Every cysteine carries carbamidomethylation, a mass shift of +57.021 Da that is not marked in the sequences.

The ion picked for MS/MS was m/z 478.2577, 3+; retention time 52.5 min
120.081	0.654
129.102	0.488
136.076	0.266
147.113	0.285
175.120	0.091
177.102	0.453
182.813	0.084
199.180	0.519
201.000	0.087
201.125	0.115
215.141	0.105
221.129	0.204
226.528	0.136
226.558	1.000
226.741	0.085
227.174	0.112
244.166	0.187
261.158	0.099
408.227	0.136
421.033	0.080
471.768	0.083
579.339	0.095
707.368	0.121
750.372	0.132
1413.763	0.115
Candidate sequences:
1) IITFNHEGIFNK	0.90
Chemical formula: C67H101N17O18; Share of listed intensity explained: 42%; Backbone bonds with an ion: 5 of 11; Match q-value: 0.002; Protein: Thioredoxin domain-containing protein (FOMPIDRAFT_40806, S8EDP7)
Identified fragments:
  120.081 imm(F)
  129.102 y1-H2O
  147.113 y1
  199.180 a2
  227.174 b2
  261.158 y2
  408.227 y3
  707.368 y6

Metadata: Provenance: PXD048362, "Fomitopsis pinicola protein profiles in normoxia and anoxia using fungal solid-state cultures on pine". This sample is of Fomitopsis pinicola origin. For digestion, trypsin was used. Source instrument: Orbitrap Exploris 480.